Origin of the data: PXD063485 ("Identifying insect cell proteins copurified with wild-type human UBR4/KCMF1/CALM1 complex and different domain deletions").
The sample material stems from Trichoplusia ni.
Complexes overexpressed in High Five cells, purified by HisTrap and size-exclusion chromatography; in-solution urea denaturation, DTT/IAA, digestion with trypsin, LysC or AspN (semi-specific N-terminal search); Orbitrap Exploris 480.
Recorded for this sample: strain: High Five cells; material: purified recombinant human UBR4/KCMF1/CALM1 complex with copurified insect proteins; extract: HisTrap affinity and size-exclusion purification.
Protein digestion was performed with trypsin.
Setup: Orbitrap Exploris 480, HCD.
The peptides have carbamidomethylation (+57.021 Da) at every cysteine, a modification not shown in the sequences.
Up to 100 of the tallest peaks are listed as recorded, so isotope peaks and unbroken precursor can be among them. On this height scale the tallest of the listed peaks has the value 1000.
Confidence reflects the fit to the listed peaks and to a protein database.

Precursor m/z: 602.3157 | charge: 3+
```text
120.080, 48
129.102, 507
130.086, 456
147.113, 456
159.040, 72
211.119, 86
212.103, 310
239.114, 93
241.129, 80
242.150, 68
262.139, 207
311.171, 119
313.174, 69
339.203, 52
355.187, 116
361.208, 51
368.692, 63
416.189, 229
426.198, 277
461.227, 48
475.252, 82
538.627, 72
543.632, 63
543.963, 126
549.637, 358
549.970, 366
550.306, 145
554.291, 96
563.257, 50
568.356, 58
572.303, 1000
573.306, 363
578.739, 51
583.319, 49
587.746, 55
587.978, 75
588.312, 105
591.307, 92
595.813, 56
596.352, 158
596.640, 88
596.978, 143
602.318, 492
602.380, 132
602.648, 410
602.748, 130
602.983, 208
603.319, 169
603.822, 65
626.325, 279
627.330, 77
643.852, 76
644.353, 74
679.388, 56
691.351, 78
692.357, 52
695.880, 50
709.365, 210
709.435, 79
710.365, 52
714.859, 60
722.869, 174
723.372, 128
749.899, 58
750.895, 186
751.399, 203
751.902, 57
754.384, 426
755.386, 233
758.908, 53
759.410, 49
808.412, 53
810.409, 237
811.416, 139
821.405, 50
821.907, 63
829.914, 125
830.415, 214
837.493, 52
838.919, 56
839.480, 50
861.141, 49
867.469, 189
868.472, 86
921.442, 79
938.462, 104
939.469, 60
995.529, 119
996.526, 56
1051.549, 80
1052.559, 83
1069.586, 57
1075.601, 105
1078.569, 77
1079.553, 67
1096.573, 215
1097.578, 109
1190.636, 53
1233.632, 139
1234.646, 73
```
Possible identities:
1. [Carbamyl]-DTRPLQLQTHPNVDK: 85%
2. something else: 15%
Mods: carbamylation on the N-terminus
Formula: C76H125N25O26
Monoisotopic mass: 1803.9228 Da
Precursor error: +1.4 ppm
Intensity explained: 79%
Cleavages seen: 12 of 14
Protein: Coatomer subunit delta (LOC113505136, A0A7E5WRU4)
Neutral mass: 1803.925 Da
Residues the ladder does not order: T2-R3, P4-L5
Labelled peaks: {"147.113": "y1", "262.139": "y2", "361.208": "y3", "475.252": "y4", "572.303": "y5", "709.365": "y6", "355.187": "y6++", "810.409": "y7", "938.462": "y8", "1051.549": "y9", "549.637": "y14+++", "159.040": "b1", "416.189": "b3", "626.325": "b5", "754.384": "b6", "867.469": "b7", "995.529": "b8", "1096.573": "b9", "1233.632": "b10", "722.869": "b12++", "829.914": "b14++", "129.102": "y1-H2O", "130.086": "y1-NH3", "554.291": "y5-H2O", "691.351": "y6-H2O", "921.442": "y8-NH3", "461.227": "y8-NH3++", "368.692": "b6-H2O++", "1078.569": "b9-H2O", "1079.553": "b9-NH3", "821.405": "b14-NH3++", "596.640": "prec-NH3+++", "602.318": "prec+++", "211.119": "internal TH-CO", "212.103": "internal PN", "239.114": "internal TH", "242.150": "internal LQ", "311.171": "internal PNV", "339.203": "internal PLQ", "426.198": "internal PNVD", "549.970": "y14+++ isotope", "550.306": "y14+++ 2nd isotope", "573.306": "y5 isotope", "596.978": "prec-NH3+++ isotope", "602.648": "prec+++ isotope", "602.983": "prec+++ 2nd isotope", "603.319": "prec+++ 3rd isotope", "627.330": "b5 isotope", "692.357": "y6-H2O isotope", "710.365": "y6 isotope", "723.372": "b12++ isotope", "755.386": "b6 isotope", "811.416": "y7 isotope", "821.907": "b14-NH3++ isotope", "830.415": "b14++ isotope", "868.472": "b7 isotope", "939.469": "y8 isotope", "996.526": "b8 isotope", "1052.559": "y9 isotope", "1097.578": "b9 isotope", "1234.646": "b10 isotope"}